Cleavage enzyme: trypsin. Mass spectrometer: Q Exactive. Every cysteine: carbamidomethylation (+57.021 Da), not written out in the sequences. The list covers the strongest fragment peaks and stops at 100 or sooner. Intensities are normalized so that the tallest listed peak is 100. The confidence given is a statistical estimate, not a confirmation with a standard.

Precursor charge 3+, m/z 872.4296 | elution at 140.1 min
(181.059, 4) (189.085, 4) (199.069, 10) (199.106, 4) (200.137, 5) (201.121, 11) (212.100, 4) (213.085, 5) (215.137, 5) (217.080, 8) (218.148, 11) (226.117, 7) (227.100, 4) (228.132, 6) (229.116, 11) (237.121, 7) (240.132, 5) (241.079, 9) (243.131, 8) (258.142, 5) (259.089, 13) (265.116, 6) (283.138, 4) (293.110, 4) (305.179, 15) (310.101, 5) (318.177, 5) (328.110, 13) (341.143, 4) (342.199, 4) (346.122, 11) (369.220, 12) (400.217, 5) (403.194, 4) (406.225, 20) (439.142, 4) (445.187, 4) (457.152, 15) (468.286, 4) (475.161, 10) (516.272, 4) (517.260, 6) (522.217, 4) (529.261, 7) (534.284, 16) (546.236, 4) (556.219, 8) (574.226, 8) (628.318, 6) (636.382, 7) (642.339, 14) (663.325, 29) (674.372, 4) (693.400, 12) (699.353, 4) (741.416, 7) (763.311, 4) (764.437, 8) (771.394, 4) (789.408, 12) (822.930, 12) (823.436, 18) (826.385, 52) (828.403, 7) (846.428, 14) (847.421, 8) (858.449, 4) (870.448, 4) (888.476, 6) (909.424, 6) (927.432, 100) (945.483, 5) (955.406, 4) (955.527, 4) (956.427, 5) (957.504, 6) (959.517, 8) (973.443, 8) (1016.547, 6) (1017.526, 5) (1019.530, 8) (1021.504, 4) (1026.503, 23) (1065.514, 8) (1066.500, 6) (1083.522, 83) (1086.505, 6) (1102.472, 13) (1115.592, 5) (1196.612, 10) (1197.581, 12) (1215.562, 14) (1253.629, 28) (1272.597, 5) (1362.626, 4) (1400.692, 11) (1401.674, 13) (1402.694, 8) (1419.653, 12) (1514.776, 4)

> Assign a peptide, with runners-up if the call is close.
ESEEVGDKVELFGLGVTYEQTSAK (prob. 0.99)

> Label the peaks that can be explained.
[(218.148, "y2 +AK"), (305.179, "y3 +S"), (406.225, "y4 +T"), (534.284, "y5 +Q"), (663.325, "y6 +E"), (826.385, "y7 +Y"), (927.432, "y8 +T"), (1026.503, "y9 +V"), (1083.522, "y10 +G"), (1196.612, "y11 +L"), (1253.629, "y12 +G"), (1400.692, "y13 +F"), (217.080, "b2 +ES"), (346.122, "b3 +E"), (475.161, "b4 +E"), (574.226, "b5 +V"), (973.443, "b9"), (1102.472, "b10 +E"), (1215.562, "b11 +L"), (1362.626, "b12 +F"), (1419.653, "b13 +G"), (200.137, "y2-H2O"), (201.121, "y2-NH3"), (516.272, "y5-H2O"), (517.260, "y5-NH3"), (909.424, "y8-H2O"), (1065.514, "y10-H2O"), (1066.500, "y10-NH3"), (199.069, "b2-H2O"), (328.110, "b3-H2O"), (457.152, "b4-H2O"), (556.219, "b5-H2O"), (189.085, "a2"), (546.236, "a5"), (215.137, "EL-CO internal"), (228.132, "GLG internal"), (229.116, "EV internal"), (237.121, "TY-CO internal"), (240.132, "GVT-H2O internal"), (241.079, "EE-H2O internal"), (243.131, "EL internal"), (258.142, "GVT internal"), (259.089, "EE internal"), (265.116, "TY internal"), (293.110, "YE internal"), (318.177, "LFG internal"), (342.199, "VEL internal"), (400.217, "VGDK internal"), (445.187, "SEEV internal"), (522.217, "TYEQ internal")]

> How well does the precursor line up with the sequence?
Calculated m/z: 872.4289; error: +0.8 ppm.